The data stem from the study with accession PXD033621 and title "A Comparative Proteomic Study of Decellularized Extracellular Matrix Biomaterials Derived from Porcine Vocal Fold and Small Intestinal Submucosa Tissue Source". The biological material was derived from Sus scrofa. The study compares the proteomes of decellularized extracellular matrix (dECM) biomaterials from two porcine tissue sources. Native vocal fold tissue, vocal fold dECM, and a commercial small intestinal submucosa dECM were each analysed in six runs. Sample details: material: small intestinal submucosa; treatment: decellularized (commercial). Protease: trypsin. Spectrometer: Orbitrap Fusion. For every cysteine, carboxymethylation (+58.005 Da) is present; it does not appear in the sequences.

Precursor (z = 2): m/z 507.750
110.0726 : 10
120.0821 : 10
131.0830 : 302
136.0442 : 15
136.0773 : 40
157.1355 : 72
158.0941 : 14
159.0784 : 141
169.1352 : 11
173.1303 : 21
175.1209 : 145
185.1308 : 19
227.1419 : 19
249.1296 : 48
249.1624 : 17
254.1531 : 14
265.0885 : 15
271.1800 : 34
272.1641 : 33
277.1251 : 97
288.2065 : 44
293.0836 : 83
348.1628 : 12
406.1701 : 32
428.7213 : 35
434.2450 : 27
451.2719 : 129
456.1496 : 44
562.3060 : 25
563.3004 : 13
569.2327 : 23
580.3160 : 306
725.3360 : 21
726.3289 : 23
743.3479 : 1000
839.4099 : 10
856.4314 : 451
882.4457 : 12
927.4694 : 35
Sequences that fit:
1) SAIM[Dioxidation]EYLR [strong, 90%]
Chemical formula: C43H71N11O15S; Theoretical neutral mass: 1013.4852 Da; Bonds covered: 7 of 7; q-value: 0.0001; Precursor neutral mass: 1013.485 Da; Order not fixed by the main ion series: none
Peak labels:
ion	m/z
a_2	131.0830
immonium Y	136.0773
internal AI-CO	157.1355
y_1-NH3	158.0941
b_2	159.0784
y_1	175.1209
internal AI	185.1308
internal IM[Dioxidation]-CO	249.1296
b_3-H2O	254.1531
internal M[Dioxidation]E-CO	265.0885
y_2-NH3	271.1800
b_3	272.1641
internal IM[Dioxidation]	277.1251
y_2	288.2065
internal M[Dioxidation]E	293.0836
internal AIM[Dioxidation]	348.1628
internal IM[Dioxidation]E	406.1701
y_6²⁺	428.7213
y_3-NH3	434.2450
y_3	451.2719
internal M[Dioxidation]EY	456.1496
y_4-H2O	562.3060
internal IM[Dioxidation]EY	569.2327
y_4	580.3160
y_5-H2O	725.3360
y_5	743.3479
y_6-NH3	839.4099
y_6	856.4314
y_7	927.4694